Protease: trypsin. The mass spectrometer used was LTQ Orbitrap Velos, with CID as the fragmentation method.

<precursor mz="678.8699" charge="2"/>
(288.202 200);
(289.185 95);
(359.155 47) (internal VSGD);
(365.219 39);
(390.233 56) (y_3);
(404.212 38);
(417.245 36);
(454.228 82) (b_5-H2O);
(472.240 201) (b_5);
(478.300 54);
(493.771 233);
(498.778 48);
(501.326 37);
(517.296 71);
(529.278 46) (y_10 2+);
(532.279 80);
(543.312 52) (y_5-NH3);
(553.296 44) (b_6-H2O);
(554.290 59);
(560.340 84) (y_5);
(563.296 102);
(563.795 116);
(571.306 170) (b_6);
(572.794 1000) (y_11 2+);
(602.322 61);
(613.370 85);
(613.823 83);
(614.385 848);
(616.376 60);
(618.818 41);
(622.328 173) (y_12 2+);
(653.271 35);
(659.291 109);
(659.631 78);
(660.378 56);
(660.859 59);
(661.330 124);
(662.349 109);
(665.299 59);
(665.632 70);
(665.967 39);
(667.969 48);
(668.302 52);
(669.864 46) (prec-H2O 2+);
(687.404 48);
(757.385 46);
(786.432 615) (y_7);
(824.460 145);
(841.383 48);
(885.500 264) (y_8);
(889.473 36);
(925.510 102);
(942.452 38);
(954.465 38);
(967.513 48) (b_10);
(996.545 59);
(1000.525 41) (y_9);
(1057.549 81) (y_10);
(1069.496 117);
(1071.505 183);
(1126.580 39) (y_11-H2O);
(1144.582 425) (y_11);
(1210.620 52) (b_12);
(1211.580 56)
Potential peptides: {"IVSGDVPEGLKDK": "high"}
Chemical formula: C59H101N15O21
Calculated mass: 1355.7296 Da
Precursor mass error: -3.2 ppm
Bonds covered: 9 of 12
Observed mass: 1355.725 Da
Order taken from the database: P7-E8, G9-L10, K11-D12